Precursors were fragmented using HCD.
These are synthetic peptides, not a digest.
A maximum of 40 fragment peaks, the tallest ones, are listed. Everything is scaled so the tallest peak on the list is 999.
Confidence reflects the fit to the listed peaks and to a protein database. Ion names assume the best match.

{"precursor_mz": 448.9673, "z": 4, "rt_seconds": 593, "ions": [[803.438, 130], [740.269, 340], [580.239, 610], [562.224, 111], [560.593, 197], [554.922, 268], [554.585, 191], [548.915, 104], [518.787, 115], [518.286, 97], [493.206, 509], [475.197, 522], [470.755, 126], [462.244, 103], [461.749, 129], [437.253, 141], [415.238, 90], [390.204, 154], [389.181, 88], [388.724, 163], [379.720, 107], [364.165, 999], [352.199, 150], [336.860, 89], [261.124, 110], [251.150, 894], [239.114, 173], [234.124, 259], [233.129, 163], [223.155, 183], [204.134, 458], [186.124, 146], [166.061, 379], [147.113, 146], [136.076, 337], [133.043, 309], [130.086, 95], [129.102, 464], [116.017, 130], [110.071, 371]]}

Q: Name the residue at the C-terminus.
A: Lysine (K).

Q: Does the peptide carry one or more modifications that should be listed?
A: Yes (carbamidomethylation on C10 and carbamidomethylation on C13).

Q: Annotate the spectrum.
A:
- y1 +K, 147.113
- y2 +G, 204.134
- y3 +C[+57.0215], 364.165
- y4 +E, 493.206
- y5 +S, 580.239
- y6 +C[+57.0215], 740.269
- y14^3, 560.593
- b2 +IH, 251.150
- b3 +T, 352.199
- y1-18, 129.102
- y1-17, 130.086
- y2-18, 186.124
- y4-18, 475.197
- y5-18, 562.224
- b9-18^2, 518.286
- b9-17^2, 518.787
- a2, 223.155
- int PY-28, 233.129
- int HT, 239.114
- int PY, 261.124
- int PYQ, 389.181
- Imm-H, 110.071
- Imm-C(cam), 133.043
- Imm-Y, 136.076

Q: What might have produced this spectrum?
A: IHTGKKPYQC[+57.0215]SEC[+57.0215]GK (secure, 99%)

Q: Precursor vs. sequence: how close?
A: From the calculated m/z, 448.9672, an error of +0.3 ppm follows.

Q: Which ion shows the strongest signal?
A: m/z 364.165 is identified as y3, representing the last 3 residues (CGK), charge 1+.

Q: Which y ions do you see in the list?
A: y1, y2, y3, y4, y5, y6 and y14.